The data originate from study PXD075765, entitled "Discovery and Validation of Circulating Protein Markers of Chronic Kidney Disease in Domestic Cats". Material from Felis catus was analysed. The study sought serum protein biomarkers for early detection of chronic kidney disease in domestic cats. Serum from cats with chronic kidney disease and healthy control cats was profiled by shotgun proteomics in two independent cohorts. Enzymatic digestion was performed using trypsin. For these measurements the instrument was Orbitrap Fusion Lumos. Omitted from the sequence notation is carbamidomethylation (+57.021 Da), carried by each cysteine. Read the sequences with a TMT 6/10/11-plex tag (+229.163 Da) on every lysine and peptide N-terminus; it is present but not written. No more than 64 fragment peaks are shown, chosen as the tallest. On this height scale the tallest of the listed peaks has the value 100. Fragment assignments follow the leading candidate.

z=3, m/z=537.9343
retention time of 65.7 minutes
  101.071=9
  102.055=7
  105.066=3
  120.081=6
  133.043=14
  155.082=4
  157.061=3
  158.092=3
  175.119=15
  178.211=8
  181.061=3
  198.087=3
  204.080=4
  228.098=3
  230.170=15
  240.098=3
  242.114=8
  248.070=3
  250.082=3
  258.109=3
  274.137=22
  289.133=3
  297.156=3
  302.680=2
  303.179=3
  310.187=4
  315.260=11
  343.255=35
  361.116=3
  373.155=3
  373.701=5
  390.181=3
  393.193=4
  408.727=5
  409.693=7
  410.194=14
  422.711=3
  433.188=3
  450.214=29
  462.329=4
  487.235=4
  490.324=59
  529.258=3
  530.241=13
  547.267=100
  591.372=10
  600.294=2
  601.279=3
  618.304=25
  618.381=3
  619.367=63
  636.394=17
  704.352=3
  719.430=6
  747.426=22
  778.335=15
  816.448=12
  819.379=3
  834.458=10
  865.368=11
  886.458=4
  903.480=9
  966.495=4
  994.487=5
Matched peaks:
101.071 imm. Q
102.055 imm. E
120.081 imm. F
133.043 imm. C(cam)
155.082 internal-PG
158.092 y1-NH3
175.119 y1
230.170 cleaved tag
240.098 internal-EQ-H2O
242.114 internal-PGS
248.070 internal-SC
258.109 internal-EQ
274.137 y5++
289.133 y2-NH3
315.260 a1
343.255 b1
373.155 internal-PGSM
393.193 y3
433.188 y8++
450.214 y4
462.329 a2
490.324 b2
529.258 y5-H2O
530.241 y5-NH3
547.267 y5
591.372 a3
600.294 y6-H2O
601.279 y6-NH3
618.304 y6
619.367 b3
719.430 a4
747.426 b4
778.335 y7
816.448 b5-H2O
834.458 b5
865.368 y8
966.495 a6
994.487 b6
Best match: IFEQSCAPGSMR
P(correct): 99%
Formula: C65[13C]4H111N18[15N]O21S2; Theoretical neutral mass: 1610.7748 Da; Error: +3.9 ppm; Bond coverage: 10 of 11; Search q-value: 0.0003; Source protein: Serotransferrin (TF, A0ABI7XZV6); Protein positions: 505-516; Protein's organism: Felis catus; Precursor neutral mass: 1610.781 Da; Order taken from the database: S10-M11